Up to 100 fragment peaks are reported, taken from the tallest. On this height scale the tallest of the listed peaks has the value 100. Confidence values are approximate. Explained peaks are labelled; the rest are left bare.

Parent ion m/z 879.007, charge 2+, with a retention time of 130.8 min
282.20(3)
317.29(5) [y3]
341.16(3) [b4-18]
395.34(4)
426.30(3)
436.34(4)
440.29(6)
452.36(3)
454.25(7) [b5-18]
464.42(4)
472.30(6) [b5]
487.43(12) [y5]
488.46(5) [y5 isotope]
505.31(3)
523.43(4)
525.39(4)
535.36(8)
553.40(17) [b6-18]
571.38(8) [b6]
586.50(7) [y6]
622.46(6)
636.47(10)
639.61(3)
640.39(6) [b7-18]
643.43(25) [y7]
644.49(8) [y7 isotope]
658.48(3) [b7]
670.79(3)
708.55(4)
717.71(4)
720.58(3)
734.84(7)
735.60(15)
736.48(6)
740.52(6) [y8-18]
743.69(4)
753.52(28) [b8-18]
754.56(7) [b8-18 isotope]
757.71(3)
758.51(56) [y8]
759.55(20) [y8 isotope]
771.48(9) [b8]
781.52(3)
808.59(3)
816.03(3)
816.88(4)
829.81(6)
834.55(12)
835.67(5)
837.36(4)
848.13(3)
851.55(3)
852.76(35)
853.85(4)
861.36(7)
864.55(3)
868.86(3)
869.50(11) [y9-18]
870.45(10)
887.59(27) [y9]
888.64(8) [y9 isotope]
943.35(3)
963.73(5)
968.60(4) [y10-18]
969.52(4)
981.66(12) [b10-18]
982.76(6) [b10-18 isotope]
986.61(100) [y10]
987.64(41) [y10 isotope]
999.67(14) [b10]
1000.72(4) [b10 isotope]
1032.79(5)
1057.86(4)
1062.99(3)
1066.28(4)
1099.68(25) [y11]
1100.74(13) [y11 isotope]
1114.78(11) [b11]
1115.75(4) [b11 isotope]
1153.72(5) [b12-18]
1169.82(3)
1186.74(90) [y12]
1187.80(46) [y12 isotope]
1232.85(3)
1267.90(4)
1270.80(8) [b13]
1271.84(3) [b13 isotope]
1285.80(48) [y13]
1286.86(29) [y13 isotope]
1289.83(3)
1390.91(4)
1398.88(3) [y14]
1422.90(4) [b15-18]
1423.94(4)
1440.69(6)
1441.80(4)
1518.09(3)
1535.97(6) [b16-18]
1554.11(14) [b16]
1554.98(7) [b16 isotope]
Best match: LGTSIVSIVEN[Deamidated]GVGLLGK
Assignment confidence: 0.99
Competing matches: none
Chemical formula: C78H137N19O26
Theoretical neutral mass: 1755.9982 Da
Protein match: Phenol-soluble modulin beta 1 (NWMN_1084, A0A0H3KCA8)
Species: Staphylococcus aureus

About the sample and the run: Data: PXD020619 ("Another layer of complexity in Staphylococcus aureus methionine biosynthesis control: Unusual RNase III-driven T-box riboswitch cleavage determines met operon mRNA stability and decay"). Organism: Staphylococcus aureus subsp. aureus str. Newman. Sample details: strain: Newman; material: cells; medium: chemically defined medium without methionine; treatment: methionine addition after methionine deprivation; dose: 10 mM methionine; time: 240 min after methionine addition; method: Orbitrap Elite, label-free. For digestion, trypsin was used. Fragmentation = CID. MS2 resolution: low (0.5 m/z tolerance).